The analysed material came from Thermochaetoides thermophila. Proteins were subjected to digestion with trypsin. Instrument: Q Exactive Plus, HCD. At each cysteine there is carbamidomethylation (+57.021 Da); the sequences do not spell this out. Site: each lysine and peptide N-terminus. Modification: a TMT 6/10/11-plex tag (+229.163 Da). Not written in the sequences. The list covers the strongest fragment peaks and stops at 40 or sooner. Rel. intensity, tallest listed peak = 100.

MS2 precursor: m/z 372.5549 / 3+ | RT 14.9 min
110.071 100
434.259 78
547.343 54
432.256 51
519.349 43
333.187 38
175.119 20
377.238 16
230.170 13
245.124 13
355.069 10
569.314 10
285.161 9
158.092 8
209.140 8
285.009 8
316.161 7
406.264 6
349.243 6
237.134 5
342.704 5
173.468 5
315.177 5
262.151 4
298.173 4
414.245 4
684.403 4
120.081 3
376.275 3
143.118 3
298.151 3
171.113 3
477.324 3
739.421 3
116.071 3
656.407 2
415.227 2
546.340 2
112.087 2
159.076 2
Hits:
1) FGIHVASR: very high, 99%
Chemical formula: C48[13C]4H83N14[15N]O12 | Mass error: -1.9 ppm | Explained intensity: 93% | Bonds covered: 7 of 7 | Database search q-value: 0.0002 | Protein: Uncharacterized protein (CTHT_0039320, G0S3Y5) | Residues: 241-248 | Observed mass: 1114.643 Da | Order taken from the database: none
Matched peaks: immonium H (110.071) | immonium R-NH3 (112.087) | immonium F (120.081) | internal GI-CO (143.118) | y1-NH3 (158.092) | internal AS (159.076) | internal GI (171.113) | y1 (175.119) | internal HV-CO (209.140) | intact tag (230.170) | internal HV (237.134) | y2-NH3 (245.124) | y2 (262.151) | y5^2+ (285.161) | y3-H2O (315.177) | y3-NH3 (316.161) | y3 (333.187) | b4^2+ (342.704) | a1 (349.243) | b1 (377.238) | a2 (406.264) | y4-H2O (414.245) | y4-NH3 (415.227) | y4 (432.256) | b2 (434.259) | a3 (519.349) | b3 (547.343) | y5 (569.314) | a4 (656.407) | b4 (684.403) | y7 (739.421)